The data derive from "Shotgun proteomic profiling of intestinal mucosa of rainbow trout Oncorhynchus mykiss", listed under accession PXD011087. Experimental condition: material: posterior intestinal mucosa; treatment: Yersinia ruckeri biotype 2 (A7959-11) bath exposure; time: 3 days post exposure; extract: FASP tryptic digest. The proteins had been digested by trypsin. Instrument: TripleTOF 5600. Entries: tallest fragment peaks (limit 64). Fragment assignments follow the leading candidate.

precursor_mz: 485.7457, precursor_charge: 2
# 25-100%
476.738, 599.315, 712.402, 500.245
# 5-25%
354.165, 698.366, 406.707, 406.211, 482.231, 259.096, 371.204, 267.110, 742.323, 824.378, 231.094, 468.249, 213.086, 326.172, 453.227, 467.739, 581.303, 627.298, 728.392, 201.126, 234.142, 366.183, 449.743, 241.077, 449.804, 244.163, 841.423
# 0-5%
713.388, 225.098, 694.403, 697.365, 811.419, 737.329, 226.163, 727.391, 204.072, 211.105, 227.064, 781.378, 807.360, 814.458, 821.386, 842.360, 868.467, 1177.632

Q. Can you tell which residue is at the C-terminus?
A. K, that is, lysine.

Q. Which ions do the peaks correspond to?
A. y2 +SK 234.142, y3 +H 371.204, y4 +E 500.245, y5 +V 599.315, y6 +L 712.402, b2 +EE 259.096, b7 824.378, y4-H2O 482.231, y5-H2O 581.303, b3-H2O 354.165, a2 231.094, prec-H2O++ 476.738, HS internal 225.098, EH internal 267.110

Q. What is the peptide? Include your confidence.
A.
1. EELVEHSK, probability 99%